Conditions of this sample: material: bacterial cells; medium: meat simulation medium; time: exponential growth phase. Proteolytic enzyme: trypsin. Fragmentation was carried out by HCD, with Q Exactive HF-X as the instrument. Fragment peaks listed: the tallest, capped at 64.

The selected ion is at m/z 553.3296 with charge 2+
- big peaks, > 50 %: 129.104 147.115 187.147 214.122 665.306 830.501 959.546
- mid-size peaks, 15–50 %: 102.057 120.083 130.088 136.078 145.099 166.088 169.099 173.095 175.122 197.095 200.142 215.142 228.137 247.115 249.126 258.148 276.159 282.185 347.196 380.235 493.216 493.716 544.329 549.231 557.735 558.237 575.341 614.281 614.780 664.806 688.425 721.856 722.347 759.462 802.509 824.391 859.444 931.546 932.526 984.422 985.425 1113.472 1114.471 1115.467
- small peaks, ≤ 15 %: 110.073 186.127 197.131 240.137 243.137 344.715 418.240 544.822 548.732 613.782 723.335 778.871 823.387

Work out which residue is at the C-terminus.
That is lysine (K).

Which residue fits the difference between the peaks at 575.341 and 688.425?
The step is 113.084; leucine or isoleucine (L/I) has residue mass 113.084 and matches it.

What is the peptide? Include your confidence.
* RAYALLAAEK [99%]

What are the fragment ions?
* 102.057 = imm E
* 129.104 = y1-H2O
* 130.088 = y1-NH3
* 136.078 = imm Y
* 147.115 = y1
* 258.148 = y2-H2O
* 276.159 = y2
* 344.715 = b6++
* 347.196 = y3
* 380.235 = b7++
* 418.240 = y4
* 544.329 = precursor-H2O++
* 544.822 = precursor-NH3++
* 575.341 = b5
* 688.425 = b6
* 759.462 = b7
* 802.509 = a8
* 830.501 = b8
* 931.546 = y9-H2O
* 932.526 = y9-NH3
* 959.546 = b9